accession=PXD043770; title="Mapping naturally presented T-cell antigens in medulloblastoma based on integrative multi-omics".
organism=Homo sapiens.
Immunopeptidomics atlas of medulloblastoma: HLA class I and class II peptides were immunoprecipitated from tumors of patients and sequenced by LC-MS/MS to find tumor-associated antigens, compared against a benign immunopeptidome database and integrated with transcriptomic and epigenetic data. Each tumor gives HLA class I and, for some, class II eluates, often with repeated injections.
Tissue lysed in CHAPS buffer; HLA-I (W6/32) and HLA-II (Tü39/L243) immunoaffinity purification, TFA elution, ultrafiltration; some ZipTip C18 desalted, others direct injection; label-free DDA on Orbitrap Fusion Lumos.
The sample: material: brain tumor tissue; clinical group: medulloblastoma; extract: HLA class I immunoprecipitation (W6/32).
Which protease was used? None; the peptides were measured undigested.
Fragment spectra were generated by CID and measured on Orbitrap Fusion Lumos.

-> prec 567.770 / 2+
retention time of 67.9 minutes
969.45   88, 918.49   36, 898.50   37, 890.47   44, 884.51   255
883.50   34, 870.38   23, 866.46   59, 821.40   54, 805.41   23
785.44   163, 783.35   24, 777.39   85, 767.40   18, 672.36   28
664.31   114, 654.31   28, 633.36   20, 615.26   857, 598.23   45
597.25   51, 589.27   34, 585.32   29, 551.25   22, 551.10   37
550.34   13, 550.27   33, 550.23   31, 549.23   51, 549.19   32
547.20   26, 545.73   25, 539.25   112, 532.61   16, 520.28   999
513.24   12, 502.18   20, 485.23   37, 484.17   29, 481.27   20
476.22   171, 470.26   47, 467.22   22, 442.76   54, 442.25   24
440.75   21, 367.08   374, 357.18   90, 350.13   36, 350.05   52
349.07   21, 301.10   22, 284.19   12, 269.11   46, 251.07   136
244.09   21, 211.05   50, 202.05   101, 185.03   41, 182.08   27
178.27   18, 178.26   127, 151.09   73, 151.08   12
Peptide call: EENEIPASVF
Reliability: secure
Next best: none in contention
Theoretical neutral mass: 1133.5241 Da
Intensity explained: 43%
Bond coverage: 5 of 9
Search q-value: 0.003
Protein: Caveolae-associated protein 2 (CAVIN2, O95810)
Protein positions: 162-171
Species: Homo sapiens
Neutral mass: 1133.525 Da
Order taken from the database: E1-E4, P6-A7
Peak assignments: 520.28 (y5) | 633.36 (y6) | 502.18 (b4) | 615.26 (b5) | 783.35 (b7) | 870.38 (b8) | 969.45 (b9) | 484.17 (b4-H2O) | 597.25 (b5-H2O) | 598.23 (b5-NH3) | 244.09 (internal EN) | 357.18 (internal NEI)